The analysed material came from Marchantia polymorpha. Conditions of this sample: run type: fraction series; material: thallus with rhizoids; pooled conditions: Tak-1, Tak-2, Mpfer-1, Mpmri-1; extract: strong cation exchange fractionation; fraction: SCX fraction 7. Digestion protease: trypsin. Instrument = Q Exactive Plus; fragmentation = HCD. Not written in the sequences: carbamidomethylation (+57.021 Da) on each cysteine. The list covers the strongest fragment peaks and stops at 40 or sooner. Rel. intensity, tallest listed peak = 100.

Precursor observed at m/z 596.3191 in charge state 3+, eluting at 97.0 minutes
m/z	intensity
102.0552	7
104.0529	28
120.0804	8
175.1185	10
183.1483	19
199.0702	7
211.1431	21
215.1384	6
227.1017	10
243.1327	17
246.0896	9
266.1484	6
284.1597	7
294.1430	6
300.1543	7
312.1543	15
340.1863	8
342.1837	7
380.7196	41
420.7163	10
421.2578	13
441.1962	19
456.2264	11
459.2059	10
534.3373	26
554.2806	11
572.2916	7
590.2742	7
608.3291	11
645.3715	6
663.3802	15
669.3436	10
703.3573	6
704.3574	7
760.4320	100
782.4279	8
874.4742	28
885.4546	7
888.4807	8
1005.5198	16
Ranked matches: {"ESIELPLMNPELFVR": "high, 99%"}
Modifications: none; Molecular formula: C81H131N19O24S; Calculated monoisotopic mass: 1785.9335 Da; Precursor mass error: +1.1 ppm; Cleavages seen: 10 of 14; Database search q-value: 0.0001; Measured neutral mass: 1785.935 Da; Order not fixed by the main ion series: E1-E4, F13-V14
Fragment annotation:
102.0552	7	a1
104.0529	28	immonium M
120.0804	8	immonium F
175.1185	10	y1
183.1483	19	internal LP-CO
199.0702	7	b2-H2O
211.1431	21	internal LP
215.1384	6	internal IE-CO
227.1017	10	internal PE
243.1327	17	internal IE
246.0896	9	internal MN
266.1484	6	unknown
284.1597	7	unknown
294.1430	6	unknown
300.1543	7	unknown
312.1543	15	b3-H2O
340.1863	8	internal ELP
342.1837	7	internal PLM
380.7196	41	y6++
420.7163	10	unknown
421.2578	13	y3
441.1962	19	b4-H2O
456.2264	11	internal PLMN
459.2059	10	b4
534.3373	26	y4
554.2806	11	b5-H2O
572.2916	7	b5
590.2742	7	unknown
608.3291	11	y10++
645.3715	6	y5-H2O
663.3802	15	y5
669.3436	10	b6
703.3573	6	unknown
704.3574	7	unknown
760.4320	100	y6
782.4279	8	b7
874.4742	28	y7
885.4546	7	unknown
888.4807	8	unknown
1005.5198	16	y8